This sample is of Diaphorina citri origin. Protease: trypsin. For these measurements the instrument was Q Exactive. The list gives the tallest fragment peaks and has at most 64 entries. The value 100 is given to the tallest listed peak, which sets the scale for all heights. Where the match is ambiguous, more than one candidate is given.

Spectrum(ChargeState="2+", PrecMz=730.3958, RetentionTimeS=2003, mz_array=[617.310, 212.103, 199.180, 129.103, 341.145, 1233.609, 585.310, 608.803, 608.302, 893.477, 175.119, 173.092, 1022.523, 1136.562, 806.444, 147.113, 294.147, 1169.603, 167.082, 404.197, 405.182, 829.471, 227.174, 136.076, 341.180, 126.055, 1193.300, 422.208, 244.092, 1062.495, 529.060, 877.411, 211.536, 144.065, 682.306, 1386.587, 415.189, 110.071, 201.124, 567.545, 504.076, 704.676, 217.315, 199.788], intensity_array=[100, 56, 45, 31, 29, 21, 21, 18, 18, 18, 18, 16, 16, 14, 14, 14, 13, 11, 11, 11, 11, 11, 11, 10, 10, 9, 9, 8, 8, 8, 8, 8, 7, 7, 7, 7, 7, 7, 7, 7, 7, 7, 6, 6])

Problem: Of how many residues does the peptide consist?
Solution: It has 13 residues.

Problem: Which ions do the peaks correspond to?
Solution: y1-18 at 129.103, y1 at 147.113, a2 at 199.180, PN internal at 212.103, b2 at 227.174, NE internal at 244.092, y2 at 294.147, PNE internal at 341.145, y3-18 at 404.197, y3-17 at 405.182, y3 at 422.208, y11-64^2+ at 585.310, y11-18^2+ at 608.302, y11-17^2+ at 608.803, y11^2+ at 617.310, y7 at 806.444, y8 at 893.477, y9 at 1022.523, y10 at 1136.562, y11 at 1233.609

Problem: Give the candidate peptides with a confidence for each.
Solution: IIPNESGTLIQM(ox)K (very high, 99%)

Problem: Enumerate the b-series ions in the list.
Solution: b2.